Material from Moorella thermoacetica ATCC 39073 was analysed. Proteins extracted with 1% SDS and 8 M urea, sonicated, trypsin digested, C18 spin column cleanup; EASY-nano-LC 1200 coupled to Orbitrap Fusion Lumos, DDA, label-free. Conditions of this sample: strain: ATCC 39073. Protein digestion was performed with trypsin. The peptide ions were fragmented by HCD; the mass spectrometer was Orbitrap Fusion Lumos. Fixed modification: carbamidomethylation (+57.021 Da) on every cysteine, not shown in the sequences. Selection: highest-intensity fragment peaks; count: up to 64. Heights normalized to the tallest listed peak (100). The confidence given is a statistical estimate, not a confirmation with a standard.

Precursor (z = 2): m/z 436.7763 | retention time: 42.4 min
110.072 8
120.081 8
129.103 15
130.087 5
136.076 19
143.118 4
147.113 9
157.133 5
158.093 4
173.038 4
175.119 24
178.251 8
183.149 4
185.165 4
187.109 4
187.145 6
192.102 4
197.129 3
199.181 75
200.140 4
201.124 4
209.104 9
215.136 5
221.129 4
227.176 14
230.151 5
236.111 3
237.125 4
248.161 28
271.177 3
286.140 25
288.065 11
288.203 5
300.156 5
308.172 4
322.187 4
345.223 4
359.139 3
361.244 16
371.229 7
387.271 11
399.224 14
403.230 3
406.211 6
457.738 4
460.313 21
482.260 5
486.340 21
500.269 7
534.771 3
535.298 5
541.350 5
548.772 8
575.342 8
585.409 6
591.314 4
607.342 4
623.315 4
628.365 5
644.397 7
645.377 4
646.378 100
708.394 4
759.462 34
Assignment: IIADVLTK - 99%
Elemental formula: C40H73N9O12; Intensity explained: 58%; Residues the ladder does not order: none
Explained peaks:
mz,ion
147.11,y1+
248.16,y2+
361.24,y3+
460.31,y4+
575.34,y5+
646.38,y6+
759.46,y7+
227.18,b2+
129.10,y1-H2O+
130.09,y1-NH3+
230.15,y2-H2O+
628.37,y6-H2O+
371.23,y7-H2O++
199.18,a2+
286.14,int. ADV
300.16,int. IAD
399.22,int. IADV